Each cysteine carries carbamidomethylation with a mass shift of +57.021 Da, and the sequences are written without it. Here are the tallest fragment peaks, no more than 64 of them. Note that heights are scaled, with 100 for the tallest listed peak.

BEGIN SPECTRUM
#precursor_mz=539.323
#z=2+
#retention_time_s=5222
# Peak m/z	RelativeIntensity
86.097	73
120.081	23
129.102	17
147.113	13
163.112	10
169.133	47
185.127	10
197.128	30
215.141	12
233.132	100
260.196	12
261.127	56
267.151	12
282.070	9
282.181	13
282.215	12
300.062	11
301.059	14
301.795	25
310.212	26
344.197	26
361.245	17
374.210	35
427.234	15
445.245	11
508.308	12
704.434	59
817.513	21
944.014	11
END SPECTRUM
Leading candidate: M[Oxidation]LLPVFTLK
Probability correct: 0.99
Modifications: oxidation on M1
Molecular formula: C52H88N10O12S
Explained intensity: 74%
Bond coverage: 6 of 8
Protein: BBSome complex member BBS2 (Bbs2, Q9CWF6)
Protein's organism: Mus musculus
Observed mass: 1076.631 Da
Residues whose order the peaks leave open: M1-L2, P4-V5
Identified fragments:
a2 233.132
imm(L/I) 86.097
y6 704.434
b2 261.127
b3 374.210
b2-CH4SO 197.128
b3-CH4SO 310.212
internal PVF 344.197
imm(F) 120.081
y7 817.513
y1-H2O 129.102
y3 361.245
y1 147.113
y2 260.196
y4 508.308
internal TL 215.141
internal PVFT 445.245

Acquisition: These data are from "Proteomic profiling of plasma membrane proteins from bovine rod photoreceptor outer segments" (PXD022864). The study covers Bos taurus and Mus musculus. The sample: material: retina serial section; section number: 3. For digestion, trypsin was used. The instrument was Q Exactive HF, and the fragmentation method was HCD.